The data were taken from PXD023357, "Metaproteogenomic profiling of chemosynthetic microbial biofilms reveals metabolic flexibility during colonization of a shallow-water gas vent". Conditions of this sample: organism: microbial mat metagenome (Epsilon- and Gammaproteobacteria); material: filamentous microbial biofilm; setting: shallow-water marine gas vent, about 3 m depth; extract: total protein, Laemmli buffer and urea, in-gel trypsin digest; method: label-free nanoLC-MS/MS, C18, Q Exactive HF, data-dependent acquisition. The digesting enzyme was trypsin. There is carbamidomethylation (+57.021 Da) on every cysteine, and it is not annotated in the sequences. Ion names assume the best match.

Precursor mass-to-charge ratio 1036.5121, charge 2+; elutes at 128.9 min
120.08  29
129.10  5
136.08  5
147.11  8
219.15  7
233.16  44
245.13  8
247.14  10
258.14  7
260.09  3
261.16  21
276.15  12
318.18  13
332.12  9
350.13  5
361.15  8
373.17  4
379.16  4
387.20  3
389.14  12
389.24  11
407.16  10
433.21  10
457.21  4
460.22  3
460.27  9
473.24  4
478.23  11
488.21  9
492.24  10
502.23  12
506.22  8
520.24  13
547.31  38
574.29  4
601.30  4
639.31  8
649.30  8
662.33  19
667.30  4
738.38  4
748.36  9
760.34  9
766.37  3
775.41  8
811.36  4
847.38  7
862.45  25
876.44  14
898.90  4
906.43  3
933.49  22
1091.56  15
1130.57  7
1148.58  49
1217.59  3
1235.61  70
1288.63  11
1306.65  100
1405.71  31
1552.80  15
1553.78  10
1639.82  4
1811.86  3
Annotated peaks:
147.11  y(1) +K
276.15  y(2) +E
389.24  y(3) +I
460.27  y(4) +A
547.31  y(5) +S
662.33  y(6) +D
775.41  y(7) +L
862.45  y(8) +S
933.49  y(9) +A
1091.56  y(11) +GT
1148.58  y(12) +G
1235.61  y(13) +S
1306.65  y(14) +A
1405.71  y(15) +V
1639.82  y(17) +SF
1811.86  y(19) +GN(deam)
906.43  y(19)++
261.16  b(2) +FL
318.18  b(3) +G
433.21  b(4) +N(deam)
520.24  b(5) +S
667.30  b(6) +F
766.37  b(7) +V
129.10  y(1)-H2O
258.14  y(2)-H2O
1130.57  y(12)-H2O
1217.59  y(13)-H2O
1288.63  y(14)-H2O
502.23  b(5)-H2O
649.30  b(6)-H2O
748.36  b(7)-H2O
233.16  a(2)
492.24  a(5)
639.31  a(6)
738.38  a(7)
219.15  internal FV-CO
247.14  internal FV
260.09  internal GN(deam)S
332.12  internal N(deam)SF-H2O
350.13  internal N(deam)SF
373.17  internal LGN(deam)S
407.16  internal GN(deam)SF
120.08  immonium F
Call: FLGN(deam)SFVASGGTASLDSAIEK
ID confidence: almost certain
Elemental formula: C91H142N22O33 | Explained intensity: 82% | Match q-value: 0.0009